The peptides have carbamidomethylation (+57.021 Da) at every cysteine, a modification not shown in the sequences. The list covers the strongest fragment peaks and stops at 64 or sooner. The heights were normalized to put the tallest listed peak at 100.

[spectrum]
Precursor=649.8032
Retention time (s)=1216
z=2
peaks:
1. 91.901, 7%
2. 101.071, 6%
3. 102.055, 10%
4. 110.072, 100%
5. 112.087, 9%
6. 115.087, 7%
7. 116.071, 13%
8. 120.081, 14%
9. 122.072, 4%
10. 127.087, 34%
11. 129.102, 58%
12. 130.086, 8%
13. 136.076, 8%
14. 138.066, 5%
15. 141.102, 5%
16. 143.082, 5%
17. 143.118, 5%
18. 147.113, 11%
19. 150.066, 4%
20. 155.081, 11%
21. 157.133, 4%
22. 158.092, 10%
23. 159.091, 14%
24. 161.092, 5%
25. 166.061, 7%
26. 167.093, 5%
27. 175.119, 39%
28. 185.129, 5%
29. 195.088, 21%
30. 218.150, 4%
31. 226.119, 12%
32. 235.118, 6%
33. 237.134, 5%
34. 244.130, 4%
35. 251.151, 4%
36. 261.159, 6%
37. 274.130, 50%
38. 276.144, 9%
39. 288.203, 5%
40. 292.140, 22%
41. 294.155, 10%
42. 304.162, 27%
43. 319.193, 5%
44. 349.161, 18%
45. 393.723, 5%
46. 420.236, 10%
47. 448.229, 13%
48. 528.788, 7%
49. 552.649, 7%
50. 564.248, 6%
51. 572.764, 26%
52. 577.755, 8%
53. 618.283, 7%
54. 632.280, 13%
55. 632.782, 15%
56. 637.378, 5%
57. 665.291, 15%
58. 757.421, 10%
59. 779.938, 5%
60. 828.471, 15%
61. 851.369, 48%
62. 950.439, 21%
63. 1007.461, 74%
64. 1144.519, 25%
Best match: GPHGVWTMEER [confident]
Mods: none | Elemental formula: C56H83N17O17S | Calculated mass: 1297.5874 Da | Precursor error: +3.5 ppm | Intensity explained: 65% | Source protein: NAD-dependent protein deacylase sirtuin-6 (SIRT6, Q8N6T7) | Position in protein: 66-76 | Precursor neutral mass: 1297.592 Da
Annotated peaks: 102.055 [E immonium], 110.072 [H immonium], 112.087 [R-NH3 immonium], 127.087 [a2], 155.081 [b2], 158.092 [y1-NH3], 159.091 [W immonium], 167.093 [int HG-CO], 175.119 [y1], 195.088 [int HG], 235.118 [int PH], 274.130 [b3-H2O], 292.140 [b3], 294.155 [int HGV], 304.162 [y2], 349.161 [b4], 420.236 [a5], 448.229 [b5], 564.248 [y4], 572.764 [y9++], 665.291 [y5], 851.369 [y6], 950.439 [y7], 1007.461 [y8], 1144.519 [y9]

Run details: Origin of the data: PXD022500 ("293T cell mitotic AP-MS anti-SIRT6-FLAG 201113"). The specimen is from Homo sapiens. Sample details: strain: HEK293T; material: cells; treatment: paclitaxel (mitotic arrest); time: mitosis; medium: DMEM with 10% fetal bovine serum; extract: anti-FLAG immunoprecipitation, in-gel digest. Proteins were digested with trypsin. The instrument in this experiment was Q Exactive HF; ions were fragmented by HCD.